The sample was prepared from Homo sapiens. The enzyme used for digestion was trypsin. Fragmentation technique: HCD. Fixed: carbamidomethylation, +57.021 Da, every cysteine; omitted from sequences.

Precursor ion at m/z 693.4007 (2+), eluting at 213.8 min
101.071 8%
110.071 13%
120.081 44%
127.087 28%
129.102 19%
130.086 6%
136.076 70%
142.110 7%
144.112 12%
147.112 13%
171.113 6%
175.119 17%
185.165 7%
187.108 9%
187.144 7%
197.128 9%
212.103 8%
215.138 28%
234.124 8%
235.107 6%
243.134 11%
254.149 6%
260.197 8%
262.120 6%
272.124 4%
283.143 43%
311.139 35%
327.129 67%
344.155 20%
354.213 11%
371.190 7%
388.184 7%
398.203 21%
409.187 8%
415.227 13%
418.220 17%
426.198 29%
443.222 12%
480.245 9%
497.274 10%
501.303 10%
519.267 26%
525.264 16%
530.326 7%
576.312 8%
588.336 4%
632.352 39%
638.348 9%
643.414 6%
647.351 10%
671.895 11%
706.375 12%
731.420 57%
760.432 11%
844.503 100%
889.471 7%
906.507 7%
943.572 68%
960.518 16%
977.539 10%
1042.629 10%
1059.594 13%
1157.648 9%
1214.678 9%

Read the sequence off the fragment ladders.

Precursor record: m/z 693.4007 | charge 2+ | neutral mass 1384.787 Da.

From a start of water plus a proton (19.018), the y ions read from the C-terminal end:
y1 175.119: +156.101 = R
y3 418.220: +243.101 = a gap that may be D + Q, or E + N, or G + W (this step gives no order)
y4 519.267: +101.047 = T
y5 632.352: +113.085 = L/I
y6 731.420: +99.068 = V
y7 844.503: +113.083 = L/I
y8 943.572: +99.069 = V
y9 1042.629: +99.057 = V
y11 1214.678: +172.049 = a gap that may be D + G (this step gives no order)
MH+ exceeds the last y ion by 171.12, corresponding to K with the terminal +43.01

b series read N-terminus first; origin at a proton (1.007):
b 344.155: +343.148 = a gap that this step does not resolve
b 443.222: +99.067 = V

Partial sequence: (+43.01)-K<172.049>VVLVLT<243.101>R. Any L could be I.

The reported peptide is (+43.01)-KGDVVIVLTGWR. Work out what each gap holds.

The gap of 172.049 is GD, calculated 172.048.
The gap of 243.101 is GW, calculated 243.101.
Calculated mass 1384.783 Da; observed 1384.787 Da.

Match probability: 0.99
Peak identities:
a1: 144.112
y1: 175.119
LT-28 internal: 187.144
LT-18 internal: 197.128
b2-17: 212.103
LT internal: 215.138
GDV internal: 272.124
b3-17: 327.129
b3: 344.155
GDVV internal: 371.190
a4: 415.227
y3: 418.220
b4-17: 426.198
b4: 443.222
y4: 519.267
b5-17: 525.264
y5: 632.352
b6-17: 638.348
y6: 731.420
y7: 844.503
y8: 943.572
y9: 1042.629
y11: 1214.678